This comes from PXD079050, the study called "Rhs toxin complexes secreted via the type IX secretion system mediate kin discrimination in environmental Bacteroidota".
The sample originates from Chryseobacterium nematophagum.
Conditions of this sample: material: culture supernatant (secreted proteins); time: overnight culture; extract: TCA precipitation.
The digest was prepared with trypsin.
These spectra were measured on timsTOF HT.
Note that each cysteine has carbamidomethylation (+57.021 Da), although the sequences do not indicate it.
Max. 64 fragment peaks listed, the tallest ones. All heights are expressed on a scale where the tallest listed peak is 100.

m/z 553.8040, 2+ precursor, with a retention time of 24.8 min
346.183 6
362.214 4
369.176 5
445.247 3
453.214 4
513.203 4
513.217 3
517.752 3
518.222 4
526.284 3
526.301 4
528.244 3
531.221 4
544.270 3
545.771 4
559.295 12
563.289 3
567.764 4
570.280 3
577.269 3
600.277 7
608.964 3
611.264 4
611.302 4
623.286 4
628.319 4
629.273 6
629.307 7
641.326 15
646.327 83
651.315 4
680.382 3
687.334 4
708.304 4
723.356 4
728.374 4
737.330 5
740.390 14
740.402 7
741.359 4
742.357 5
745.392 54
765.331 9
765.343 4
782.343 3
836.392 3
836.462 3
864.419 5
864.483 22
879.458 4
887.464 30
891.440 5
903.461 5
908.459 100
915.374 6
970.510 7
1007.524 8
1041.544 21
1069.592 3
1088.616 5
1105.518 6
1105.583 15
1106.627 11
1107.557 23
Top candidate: VVYVSNVGNR (confidence 0.99)
Calculated mass: 1105.5880 Da; Mass error: +4.9 ppm; Matched intensity: 45%; Bonds covered: 7 of 9; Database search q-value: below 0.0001; Organism: Chryseobacterium nematophagum
Assigned peaks:
908.459: y8
646.327: y6
745.392: y7
559.295: y5
1007.524: y9
629.307: y6-NH3
346.183: y3
891.440: y8-NH3
728.374: y7-NH3
628.319: y6-H2O
445.247: y4